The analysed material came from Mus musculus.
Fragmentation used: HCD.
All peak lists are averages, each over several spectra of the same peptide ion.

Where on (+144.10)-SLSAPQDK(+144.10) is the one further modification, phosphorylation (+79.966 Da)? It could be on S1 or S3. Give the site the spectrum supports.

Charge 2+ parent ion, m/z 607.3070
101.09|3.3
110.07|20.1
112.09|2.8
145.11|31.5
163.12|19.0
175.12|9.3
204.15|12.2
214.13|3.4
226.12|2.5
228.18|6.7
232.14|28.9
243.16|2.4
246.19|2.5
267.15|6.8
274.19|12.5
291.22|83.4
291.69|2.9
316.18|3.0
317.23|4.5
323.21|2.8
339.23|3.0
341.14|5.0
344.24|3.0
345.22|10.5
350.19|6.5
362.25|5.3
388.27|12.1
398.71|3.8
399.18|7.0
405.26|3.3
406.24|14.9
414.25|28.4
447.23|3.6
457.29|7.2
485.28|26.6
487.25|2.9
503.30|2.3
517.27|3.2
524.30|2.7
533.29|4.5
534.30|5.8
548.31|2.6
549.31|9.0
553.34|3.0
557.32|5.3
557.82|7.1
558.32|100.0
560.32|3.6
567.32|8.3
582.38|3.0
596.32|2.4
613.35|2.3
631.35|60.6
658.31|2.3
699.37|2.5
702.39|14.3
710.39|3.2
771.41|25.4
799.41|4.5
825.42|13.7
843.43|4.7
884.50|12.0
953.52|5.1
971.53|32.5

The modification is located at S3, i.e. (+144.10)-SLS(+79.97)APQDK(+144.10). Fits S3, not S1: b1 at 232.14 and b2 at 345.22.

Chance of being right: 99%
Fragment ions: 145.11: cleaved tag | 204.15: a1 | 226.12: int. PQ | 232.14: b1 | 274.19: y1-NH3 | 291.22: y1 | 316.18: y4++ | 317.23: a2 | 341.14: int. PQD | 345.22: b2 | 406.24: y2 | 414.25: b3-H3PO4 | 485.28: b4-H3PO4 | 517.27: y3-NH3 | 534.30: y3 | 558.32: prec-H3PO4++ | 613.35: y4-H2O | 631.35: y4 | 702.39: y5 | 710.39: b6-H3PO4 | 771.41: y6-H3PO4 | 825.42: b7-H3PO4 | 884.50: y7-H3PO4